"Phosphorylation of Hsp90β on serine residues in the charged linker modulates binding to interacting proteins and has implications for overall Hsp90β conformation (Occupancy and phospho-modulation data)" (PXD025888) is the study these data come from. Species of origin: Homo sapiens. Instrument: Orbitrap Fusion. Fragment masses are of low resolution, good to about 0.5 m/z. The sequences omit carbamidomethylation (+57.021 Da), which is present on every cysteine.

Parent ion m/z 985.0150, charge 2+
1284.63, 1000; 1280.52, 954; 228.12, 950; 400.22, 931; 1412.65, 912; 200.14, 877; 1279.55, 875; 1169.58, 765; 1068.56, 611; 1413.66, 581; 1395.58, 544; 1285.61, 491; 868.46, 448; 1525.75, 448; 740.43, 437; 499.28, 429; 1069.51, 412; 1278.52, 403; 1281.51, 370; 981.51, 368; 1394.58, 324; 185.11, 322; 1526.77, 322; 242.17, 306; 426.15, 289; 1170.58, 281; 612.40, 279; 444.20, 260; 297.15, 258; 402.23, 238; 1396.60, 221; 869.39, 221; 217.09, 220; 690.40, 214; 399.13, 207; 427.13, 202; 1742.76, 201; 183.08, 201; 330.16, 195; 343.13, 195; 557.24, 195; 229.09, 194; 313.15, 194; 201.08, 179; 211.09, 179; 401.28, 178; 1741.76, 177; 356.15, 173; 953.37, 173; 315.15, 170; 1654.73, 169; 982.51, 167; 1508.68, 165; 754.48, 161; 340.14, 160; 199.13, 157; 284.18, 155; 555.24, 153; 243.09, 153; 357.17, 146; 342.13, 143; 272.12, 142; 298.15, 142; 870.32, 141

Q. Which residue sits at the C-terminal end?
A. It is arginine (R).

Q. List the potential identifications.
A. NLSELQDTSLQQLVSQR[Label:13C(6)15N(4)]
P(correct): 99%

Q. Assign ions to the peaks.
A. 1284.63: y11; 228.12: b2; 400.22: y3; 1412.65: y12; 200.14: a2; 1169.58: y10; 1068.56: y9; 1413.66: y12 isotope; 1285.61: y11 isotope; 868.46: y7; 1525.75: y13; 740.43: y6; 499.28: y4; 1069.51: y9 isotope; 981.51: y8; 185.11: y1; 1526.77: y13 isotope; 426.15: b4-H2O; 1170.58: y10 isotope; 612.40: y5; 444.20: b4; 297.15: b3-H2O; 869.39: y7 isotope; 1742.76: y15 isotope; 557.24: b5; 313.15: y2; 211.09: b2-NH3; 401.28: y3 isotope; 1741.76: y15; 315.15: b3; 1654.73: y14; 982.51: y8 isotope; 1508.68: y13-NH3; 754.48: y13-H2O++